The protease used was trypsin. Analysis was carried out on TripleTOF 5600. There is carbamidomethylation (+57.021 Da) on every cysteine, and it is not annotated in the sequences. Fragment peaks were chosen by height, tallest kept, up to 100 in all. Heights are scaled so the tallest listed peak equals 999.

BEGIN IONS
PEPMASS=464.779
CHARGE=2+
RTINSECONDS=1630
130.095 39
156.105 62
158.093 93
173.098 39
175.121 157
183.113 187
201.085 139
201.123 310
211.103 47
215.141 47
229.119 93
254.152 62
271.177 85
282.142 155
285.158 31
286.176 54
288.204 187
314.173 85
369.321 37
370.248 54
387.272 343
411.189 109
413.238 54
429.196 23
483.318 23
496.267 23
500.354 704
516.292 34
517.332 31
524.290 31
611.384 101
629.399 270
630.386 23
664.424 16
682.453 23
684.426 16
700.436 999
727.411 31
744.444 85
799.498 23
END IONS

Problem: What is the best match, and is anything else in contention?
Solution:
1. EVAEIVLR - secure, 99%

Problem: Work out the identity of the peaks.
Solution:
175.12,y1
288.20,y2
387.27,y3
500.35,y4
629.40,y5
700.44,y6
799.50,y7
229.12,b2
429.20,b4
158.09,y1-NH3
271.18,y2-NH3
370.25,y3-NH3
611.38,y5-H2O
282.14,b3-H2O
411.19,b4-H2O
201.12,a2
314.17,internal-AEI
413.24,internal-VAEI

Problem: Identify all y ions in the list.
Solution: y1, y2, y3, y4, y5, y6 and y7.

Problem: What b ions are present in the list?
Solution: b2 and b4.